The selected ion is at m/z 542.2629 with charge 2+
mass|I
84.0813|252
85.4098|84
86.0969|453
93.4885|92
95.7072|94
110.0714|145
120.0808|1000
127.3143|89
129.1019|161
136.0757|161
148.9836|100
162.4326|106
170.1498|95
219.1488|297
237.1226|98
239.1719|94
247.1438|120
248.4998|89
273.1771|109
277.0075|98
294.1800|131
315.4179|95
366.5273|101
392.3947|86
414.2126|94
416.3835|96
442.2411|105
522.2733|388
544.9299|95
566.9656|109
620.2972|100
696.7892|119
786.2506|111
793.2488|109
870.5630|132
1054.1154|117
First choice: VFAEDPMFK 0.90
PTMs: none
Calculated monoisotopic mass: 1082.5107 Da
Precursor error: +0.5 ppm
Matched intensity: 41%
Bond coverage: 3 of 8
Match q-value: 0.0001
Protein match: Fetuin B (LOC115591718, A0A671VS13)
Observed mass: 1082.511 Da
Peak assignments:
  84.0813 immonium K-NH3
  120.0808 immonium F
  129.1019 y1-H2O+
  219.1488 a2+
  247.1438 b2+
  294.1800 y2+
  522.2733 y4+

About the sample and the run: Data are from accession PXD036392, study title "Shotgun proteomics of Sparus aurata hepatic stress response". Source organism: Sparus aurata. Recorded for this sample: material: liver; trial: overcrowding; time: 54 days. The digestion used trypsin. Instrument used: Q Exactive.